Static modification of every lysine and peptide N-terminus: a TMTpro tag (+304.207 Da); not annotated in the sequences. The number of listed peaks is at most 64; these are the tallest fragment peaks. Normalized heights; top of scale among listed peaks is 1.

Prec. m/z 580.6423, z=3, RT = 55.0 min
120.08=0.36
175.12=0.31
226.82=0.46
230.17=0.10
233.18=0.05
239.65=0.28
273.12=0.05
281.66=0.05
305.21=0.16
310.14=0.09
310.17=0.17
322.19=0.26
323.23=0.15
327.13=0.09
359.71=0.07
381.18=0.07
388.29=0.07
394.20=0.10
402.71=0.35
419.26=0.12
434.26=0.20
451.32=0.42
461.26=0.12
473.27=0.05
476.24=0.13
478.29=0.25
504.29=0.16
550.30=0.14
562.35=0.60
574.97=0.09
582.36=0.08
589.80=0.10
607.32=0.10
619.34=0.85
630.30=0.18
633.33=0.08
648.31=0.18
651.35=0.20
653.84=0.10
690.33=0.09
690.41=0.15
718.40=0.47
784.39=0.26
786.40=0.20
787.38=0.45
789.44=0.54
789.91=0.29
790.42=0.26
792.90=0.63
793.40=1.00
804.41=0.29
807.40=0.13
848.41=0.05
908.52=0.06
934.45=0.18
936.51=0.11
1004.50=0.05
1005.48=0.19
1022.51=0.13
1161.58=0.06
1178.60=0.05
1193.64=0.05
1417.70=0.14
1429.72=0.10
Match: Q(+0.98)QGVAFPNDFRR [confident]
PTMs: deamidation on Q1 | Calculated mass: 1738.9076 Da | Error: -1.4 ppm | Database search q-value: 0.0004 | Neutral mass: 1738.905 Da
Fragment annotation: 619.34 (b3), 789.44 (b5), 718.40 (b4), 787.38 (y6-NH3), 120.08 (imm F), 402.71 (y6++), 175.12 (y1), 804.41 (y6), 239.65 (y3++), 478.29 (y3), 786.40 (y6-H2O), 434.26 (b1), 1005.48 (y8-NH3), 630.30 (int(PNDFR)), 934.45 (y7-NH3), 305.21 (cleaved tag), 690.41 (a4), 1022.51 (y8), 476.24 (y7++), 461.26 (y3-NH3), 936.51 (b6), 589.80 (y10++), 394.20 (y6-NH3++), 653.84 (y11++), 690.33 (y5-NH3), 574.97 (prec-NH3+++), 327.13 (int(PND)), 1161.58 (y10-NH3), 908.52 (a6), 1178.60 (y10), 1004.50 (y8-H2O)

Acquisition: The peptides come from proteins digested with trypsin. Spectrometer: Orbitrap Fusion Lumos.